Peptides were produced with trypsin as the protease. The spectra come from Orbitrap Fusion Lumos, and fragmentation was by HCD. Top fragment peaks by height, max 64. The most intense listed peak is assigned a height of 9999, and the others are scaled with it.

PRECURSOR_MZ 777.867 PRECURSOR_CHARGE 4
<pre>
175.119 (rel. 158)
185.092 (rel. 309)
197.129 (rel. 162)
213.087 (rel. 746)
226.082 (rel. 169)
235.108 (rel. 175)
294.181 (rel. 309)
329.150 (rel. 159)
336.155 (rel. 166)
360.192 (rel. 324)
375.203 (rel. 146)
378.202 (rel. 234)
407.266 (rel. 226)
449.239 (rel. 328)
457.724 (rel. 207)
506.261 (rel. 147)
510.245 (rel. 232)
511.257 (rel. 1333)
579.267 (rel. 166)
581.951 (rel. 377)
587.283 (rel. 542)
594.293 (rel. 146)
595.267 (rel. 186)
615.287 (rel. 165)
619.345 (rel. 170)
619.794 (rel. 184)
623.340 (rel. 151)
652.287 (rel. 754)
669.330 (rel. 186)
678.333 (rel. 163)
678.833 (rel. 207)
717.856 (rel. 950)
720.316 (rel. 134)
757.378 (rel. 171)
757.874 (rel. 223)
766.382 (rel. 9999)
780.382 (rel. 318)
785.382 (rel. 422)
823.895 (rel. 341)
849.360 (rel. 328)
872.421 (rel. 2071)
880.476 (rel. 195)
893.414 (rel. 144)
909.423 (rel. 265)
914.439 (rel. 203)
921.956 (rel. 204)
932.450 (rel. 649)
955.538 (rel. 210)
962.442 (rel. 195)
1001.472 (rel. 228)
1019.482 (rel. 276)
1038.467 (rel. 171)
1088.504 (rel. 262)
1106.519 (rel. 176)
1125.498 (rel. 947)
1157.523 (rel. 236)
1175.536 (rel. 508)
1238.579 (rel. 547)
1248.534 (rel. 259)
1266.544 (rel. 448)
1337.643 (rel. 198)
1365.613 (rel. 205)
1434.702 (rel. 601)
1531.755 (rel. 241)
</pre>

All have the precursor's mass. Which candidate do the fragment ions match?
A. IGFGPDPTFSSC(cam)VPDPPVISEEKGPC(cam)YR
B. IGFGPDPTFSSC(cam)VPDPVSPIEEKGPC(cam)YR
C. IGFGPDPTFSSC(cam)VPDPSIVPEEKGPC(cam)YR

A fits best.

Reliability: confident, 99%
What each peak is:
175.12: y1
185.09: PD-CO internal
197.13: VP internal
213.09: PD internal
235.11: FS internal
294.18: PPV internal
336.16: TFS internal
375.20: b4
407.27: PPVI internal
506.26: PDPPV internal
511.26: y13 3+
581.95: y15 3+
587.28: b6
595.27: y4
619.35: PDPPVI internal
619.79: y10 2+
623.34: PPVISE internal
652.29: y5
669.33: y11 2+
717.86: y12 2+
757.38: y13-H2O 2+
757.87: y13-NH3 2+
766.38: y13 2+
780.38: y6
785.38: b8
823.90: y14 2+
872.42: y15 2+
909.42: y7
914.44: b9-H2O
921.96: y16 2+
932.45: b9
1001.47: b10-H2O
1019.48: b10
1038.47: y8
1088.50: b11-H2O
1106.52: b11
1125.50: y9
1238.58: y10
1248.53: b12-H2O
1266.54: b12
1337.64: y11
1365.61: b13
1434.70: y12
1531.76: y13
Probable second peptide in the scan: MQQNIQELEEQLEEEESAR/3 at m/z 778.36, with b5 615.29, y6 720.32, y7 849.36, y8 962.44